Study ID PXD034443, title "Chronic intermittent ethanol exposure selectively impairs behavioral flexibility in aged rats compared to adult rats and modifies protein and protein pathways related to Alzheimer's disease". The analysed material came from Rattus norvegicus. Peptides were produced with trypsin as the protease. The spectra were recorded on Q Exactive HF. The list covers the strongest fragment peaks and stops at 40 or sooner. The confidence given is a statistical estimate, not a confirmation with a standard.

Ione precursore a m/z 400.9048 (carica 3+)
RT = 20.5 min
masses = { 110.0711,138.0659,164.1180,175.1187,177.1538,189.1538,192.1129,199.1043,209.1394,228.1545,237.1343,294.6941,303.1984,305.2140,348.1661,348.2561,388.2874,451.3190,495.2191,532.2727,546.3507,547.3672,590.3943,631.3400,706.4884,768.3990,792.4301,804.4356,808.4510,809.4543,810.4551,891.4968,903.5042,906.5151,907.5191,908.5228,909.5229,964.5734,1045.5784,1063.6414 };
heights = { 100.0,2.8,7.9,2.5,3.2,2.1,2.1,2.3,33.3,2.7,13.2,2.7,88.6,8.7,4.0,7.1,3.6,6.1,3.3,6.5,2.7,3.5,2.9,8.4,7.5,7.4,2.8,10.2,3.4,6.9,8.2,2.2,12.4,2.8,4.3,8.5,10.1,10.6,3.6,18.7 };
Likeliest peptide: HVEEVRK(tmtpro) [95%]
Modified residues: a TMTpro tag on K7
Formula: C46[13C]7H90N14[15N]2O15
Theoretical neutral mass: 1199.6947 Da
Backbone bonds with an ion: 4 of 6
Stretches of unproven order: V5-R6
Fragment ions:
- 451.3190: y_1
- 706.4884: y_3
- 964.5734: y_5
- 1063.6414: y_6
- 237.1343: b_2
- 495.2191: b_4
- 590.3943: y_2-NH3
- 348.1661: b_3-H2O
- 209.1394: a_2
- 110.0711: H immonium
- 305.2140: intact tag